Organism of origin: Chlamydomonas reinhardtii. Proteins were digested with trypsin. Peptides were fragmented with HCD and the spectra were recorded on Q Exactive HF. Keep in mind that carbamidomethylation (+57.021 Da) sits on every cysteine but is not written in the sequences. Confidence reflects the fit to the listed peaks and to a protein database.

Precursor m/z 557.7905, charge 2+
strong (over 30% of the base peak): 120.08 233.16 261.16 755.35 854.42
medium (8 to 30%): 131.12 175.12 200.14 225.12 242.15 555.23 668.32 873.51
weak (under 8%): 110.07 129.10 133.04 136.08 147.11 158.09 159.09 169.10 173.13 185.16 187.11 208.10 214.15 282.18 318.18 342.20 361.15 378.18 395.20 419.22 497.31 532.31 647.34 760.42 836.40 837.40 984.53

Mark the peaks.
y1	175.12
y3	395.20
y4	555.23
y5	668.32
y6	755.35
y6++	378.18
y7	854.42
b2	261.16
y1-NH3	158.09
y7-H2O	836.40
y7-NH3	837.40
a2	233.16
internal VS-H2O	169.10
internal VS	187.11
internal SLC	361.15
imm(F)	120.08
imm(C(cam))	133.04
imm(Y)	136.08

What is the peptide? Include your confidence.
FIVSLCYGR
Confidence: 99%

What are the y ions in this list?
y1, y3, y4, y5, y6 and y7.